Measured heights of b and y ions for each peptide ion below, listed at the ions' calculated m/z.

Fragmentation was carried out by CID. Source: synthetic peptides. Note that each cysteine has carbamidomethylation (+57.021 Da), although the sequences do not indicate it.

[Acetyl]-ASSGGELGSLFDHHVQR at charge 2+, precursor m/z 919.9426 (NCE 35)
```
303.178: 7 "y2"
345.140: 3 "b4"
402.246: 18 "y3"
531.205: 25 "b6"
539.305: 29 "y4"
569.791: 8 "y9^2"
598.302: 9 "y10^2"
644.289: 8 "b7"
650.794: 1 "b13^2"
654.844: 23 "y11^2"
676.364: 100 "y5"
701.310: 8 "b8"
719.365: 5 "y12^2"
747.876: 9 "y13^2"
768.857: 2 "b15^2"
776.387: 11 "y14^2"
788.342: 4 "b9"
791.391: 26 "y6"
819.903: 12 "y15^2"
832.887: 3 "b16^2"
863.419: 24 "y16^2"
938.459: 27 "y7"
1048.495: 1 "b11"
1051.543: 16 "y8"
1138.575: 15 "y9"
1195.597: 39 "y10"
1300.580: 11 "b13"
1308.681: 10 "y11"
1437.723: 9 "y12"
1494.745: 2 "y13"
1536.708: 7 "b15"
1551.766: 2 "y14"
1664.766: 5 "b16"
```

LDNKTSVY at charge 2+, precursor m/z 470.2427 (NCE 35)
```
182.081: 51 "y1"
229.118: 17 "b2"
281.150: 7 "y2"
343.161: 2 "b3"
356.187: 4 "y6^2"
368.182: 1 "y3"
379.706: 6 "b7^2"
572.304: 3 "b5"
597.324: 5 "y5"
659.336: 7 "b6"
711.367: 42 "y6"
758.404: 100 "b7"
826.394: 11 "y7"
```

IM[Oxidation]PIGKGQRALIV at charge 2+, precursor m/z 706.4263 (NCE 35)
```
261.127: 8 "b2"
358.180: 1 "b3"
442.787: 2 "y8^2"
471.264: 6 "b4"
499.284: 1 "b9^2"
528.285: 2 "b5"
534.803: 2 "b10^2"
571.393: 3 "y5"
576.367: 100 "y11^2"
591.345: 8 "b11^2"
647.887: 26 "b12^2"
649.884: 8 "y12^2"
656.380: 5 "b6"
756.473: 17 "y7"
884.568: 4 "y8"
941.589: 22 "y9"
1054.673: 1 "y10"
1151.726: 43 "y11"
```

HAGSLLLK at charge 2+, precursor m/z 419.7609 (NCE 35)
```
147.113: 21 "y1"
209.103: 60 "b2"
233.624: 5 "b5^2"
243.686: 4 "y4^2"
260.197: 23 "y2"
266.125: 2 "b3"
290.166: 2 "b6^2"
346.708: 4 "b7^2"
353.157: 4 "b4"
373.281: 6 "y3"
466.241: 14 "b5"
486.365: 2 "y4"
573.397: 5 "y5"
579.325: 69 "b6"
630.419: 100 "y6"
692.409: 53 "b7"
701.456: 72 "y7"
```

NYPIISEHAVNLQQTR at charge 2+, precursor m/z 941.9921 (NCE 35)
```
375.166: 3 "b3"
404.225: 2 "y3"
488.250: 2 "b4"
532.284: 5 "y4"
601.334: 3 "b5"
641.829: 3 "y11^2"
645.368: 4 "y5"
698.371: 7 "y12^2"
759.411: 17 "y6"
803.439: 100 "y14^2"
817.409: 2 "b7"
858.479: 13 "y7"
884.971: 8 "y15^2"
929.516: 14 "y8"
954.468: 3 "b8"
1025.505: 7 "b9"
1066.575: 22 "y9"
1124.573: 8 "b10"
1195.618: 8 "y10"
1238.616: 2 "b11"
1282.650: 25 "y11"
1351.700: 3 "b12"
1395.734: 7 "y12"
1479.759: 2 "b13"
1508.818: 1 "y13"
1605.871: 4 "y14"
```

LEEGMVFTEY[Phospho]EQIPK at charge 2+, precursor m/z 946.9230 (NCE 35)
```
357.250: 8 "y3"
372.177: 4 "b3"
429.198: 6 "b4"
485.308: 7 "y4"
544.239: 1 "y8^2"
560.238: 12 "b5"
614.351: 18 "y5"
617.773: 3 "y9^2"
659.307: 23 "b6"
667.307: 2 "y10^2"
732.828: 5 "y11^2"
761.338: 7 "y12^2"
806.375: 25 "b7"
825.860: 14 "y13^2"
857.380: 40 "y6"
890.381: 13 "y14^2"
907.423: 21 "b8"
986.423: 20 "y7"
1036.466: 14 "b9"
1087.471: 65 "y8"
1234.539: 100 "y9"
1279.495: 9 "b10"
1333.608: 36 "y10"
1408.538: 7 "b11"
1464.648: 4 "y11"
1521.670: 9 "y12"
1536.596: 6 "b12"
1649.680: 47 "b13"
1650.712: 46 "y13"
1746.733: 2 "b14"
```

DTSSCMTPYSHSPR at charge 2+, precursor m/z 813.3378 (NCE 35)
```
272.172: 5 "y2"
359.204: 11 "y3"
472.733: 2 "y8^2"
496.263: 8 "y4"
538.253: 1 "y9^2"
551.177: 3 "b5"
583.295: 15 "y5"
618.268: 10 "y10^2"
661.784: 9 "y11^2"
682.217: 4 "b6"
705.300: 20 "y12^2"
746.358: 8 "y6"
755.824: 48 "y13^2"
783.265: 12 "b7"
843.411: 100 "y7"
944.458: 35 "y8"
1043.381: 2 "b9"
1075.499: 18 "y9"
1130.413: 1 "b10"
1235.530: 7 "y10"
1267.472: 8 "b11"
1322.562: 2 "y11"
1354.504: 8 "b12"
1409.594: 1 "y12"
```